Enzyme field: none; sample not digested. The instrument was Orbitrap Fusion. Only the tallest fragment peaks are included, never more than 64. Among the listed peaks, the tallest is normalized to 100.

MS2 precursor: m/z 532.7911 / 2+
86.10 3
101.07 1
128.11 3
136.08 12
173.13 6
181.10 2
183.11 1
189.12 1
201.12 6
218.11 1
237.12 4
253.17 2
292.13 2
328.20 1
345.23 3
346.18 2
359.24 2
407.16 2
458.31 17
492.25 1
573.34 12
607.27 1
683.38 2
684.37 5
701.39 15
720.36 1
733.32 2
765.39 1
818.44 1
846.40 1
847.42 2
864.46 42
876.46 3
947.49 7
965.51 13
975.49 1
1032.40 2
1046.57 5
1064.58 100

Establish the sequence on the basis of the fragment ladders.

The neutral mass is 1063.568 Da for the 2+ precursor at m/z 532.7911.

The y ions, taken from the C-terminus, build up from water plus a proton (19.018):
y2 189.12: +170.10 = perhaps A + V, or G + L/I (order unknown)
y3 345.23: +156.11 = R
y4 458.31: +113.08 = L/I
y5 573.34: +115.03 = D
y6 701.39: +128.05 = Q
y7 864.46: +163.07 = Y
y8 965.51: +101.05 = T
Gap from the last y ion to MH+: 99.06 = V

In the b series, reading runs from the N-terminus and begins at a proton (1.007):
b2 201.12: +200.11 = perhaps L/I + S, or T + V (order unknown)
b4 492.25: +291.13 = perhaps Q + Y (order unknown)
b5 607.27: +115.02 = D
b6 720.36: +113.09 = L/I
b7 876.46: +156.10 = R
b8 947.49: +71.03 = A
How far from the last b ion to MH+ minus water? 99.07 = V

The matching sequence is VTYQDIRAV, which has a calculated mass of 1063.566 Da. The mass differences alone cannot distinguish L from I.

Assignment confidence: 99%
Annotated peaks:
189.12,y2+
345.23,y3+
458.31,y4+
573.34,y5+
701.39,y6+
864.46,y7+
965.51,y8+
201.12,b2+
492.25,b4+
607.27,b5+
720.36,b6+
876.46,b7+
947.49,b8+
328.20,y3-NH3+
683.38,y6-H2O+
684.37,y6-NH3+
183.11,b2-H2O+
346.18,b3-H2O+
173.13,a2+
1064.58,precursor+
292.13,int(YQ)
407.16,int(YQD)
86.10,immonium L/I
101.07,immonium Q
136.08,immonium Y